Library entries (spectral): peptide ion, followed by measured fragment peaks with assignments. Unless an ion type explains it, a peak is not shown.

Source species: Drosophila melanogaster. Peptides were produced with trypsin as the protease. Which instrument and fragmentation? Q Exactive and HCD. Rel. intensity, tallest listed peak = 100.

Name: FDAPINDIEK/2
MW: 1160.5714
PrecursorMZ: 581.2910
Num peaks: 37
102.0556 2 Imm-E
120.0810 100 Imm-F
129.1023 12 y1-18
130.0864 6 y1-17
141.1021 7 internal AP-28
147.1128 11 y1
159.0766 2 internal DA-28
169.0970 9 internal AP
183.1492 18 internal PI-28
187.0714 1 internal DA
201.1236 3 internal DI-28
211.1441 8 internal PI
228.1349 1 internal IN
229.1176 2 internal DI
230.0768 9 internal ND
235.1074 29 a2
243.1340 2 internal IE
258.1445 8 y2-18
263.1024 44 b2
276.1562 7 y2
325.1888 6 internal PIN
334.1410 1 b3
343.1606 14 internal IND
389.2397 6 y3
396.2260 1 internal APIN
414.7268 2 y7^2
440.2142 32 internal PIND
472.2019 2 internal NDIE
504.2643 5 y4
553.2977 4 internal PINDI
601.2861 2 y5-17
618.3095 14 y5
682.3432 2 internal PINDIE
731.3949 9 y6
828.4432 11 y7
899.4836 4 y8
1014.5068 1 y9
Probability correct: 99%

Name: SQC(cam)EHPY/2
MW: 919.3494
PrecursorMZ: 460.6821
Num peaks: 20
101.0712 2 Imm-Q
102.0552 7 Imm-E
110.0716 100 Imm-H
133.0430 5 Imm-C(cam)
136.0758 9 Imm-Y
182.0810 3 y1
188.1028 3 a2
198.0876 3 b2-18
199.0718 10 b2-17
216.0979 21 b2
279.1338 79 y2
364.1616 2 internal EHP
398.1811 13 y3-18
409.1277 13 internal C(cam)EH-18
416.1911 10 y3
427.1392 35 internal C(cam)EH
527.2234 3 y4-18
545.2343 2 y4
705.2613 9 y5
816.2964 6 y6-17
Probability correct: 99%

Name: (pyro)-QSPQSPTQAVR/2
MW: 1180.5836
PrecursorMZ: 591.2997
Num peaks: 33
101.0715 8 Imm-Q
112.0875 4 Imm-R-17
157.0967 6 internal SP-28
158.0920 7 y1-17
167.0816 5 internal SP-18
175.1187 45 y1
185.0916 5 internal SP
188.1032 6 internal QS-28
198.1233 12 internal PQ-28
199.0710 5 b2
216.0971 5 internal QS
226.1181 69 internal PQ
257.1600 6 y2-17
268.1288 16 a3
274.1873 7 y2
278.1129 13 b3-18
295.1382 10 internal SPQ-18
296.1222 21 b3
309.1555 7 internal PTQ-18
313.1498 31 internal SPQ
327.1679 4 internal PTQ
345.2240 13 y3
398.2024 9 internal PTQA
456.2573 5 y4-17
473.2810 13 y4
497.2713 4 internal PTQAV
574.3304 9 y5
653.3719 6 y6-18
654.3536 6 y6-17
671.3834 100 y6
758.4162 68 y7
869.4409 13 y8-17
886.4724 14 y8
Probability correct: 99%

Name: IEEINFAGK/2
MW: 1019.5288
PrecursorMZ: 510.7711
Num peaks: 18
102.0553 37 Imm-E
120.0808 76 Imm-F
129.1022 100 y1-18
130.0865 38 y1-17
147.1129 45 y1
186.1240 10 y2-18
204.1334 46 y2
215.1385 89 a2
225.1239 12 b2-18
243.1327 41 b2
275.1723 31 y3
339.1664 30 internal EIN-18
357.1754 15 internal EIN
372.1735 10 b3
422.2405 27 y4
519.2596 9 y5-17
536.2808 20 y5
778.3979 10 y7
Probability correct: 99%

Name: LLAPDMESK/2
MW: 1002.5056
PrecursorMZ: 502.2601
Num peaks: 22
104.0537 4 Imm-M
129.1024 43 y1-18
130.0863 17 y1-17
147.1127 29 y1
199.1806 100 a2
216.1343 5 y2-18
227.1756 50 b2
234.1451 32 y2
284.1253 15 internal APD
344.1259 16 internal PDM
345.1788 13 y3-18
353.6583 9 y6^2
363.1887 6 y3
376.1151 4 internal DME
415.1641 4 internal APDM
473.1693 17 internal PDME
494.2275 17 y4
609.2551 13 y5
688.2972 5 y6-18
706.3079 30 y6
777.3465 16 y7
890.4264 4 y8
Probability correct: 99%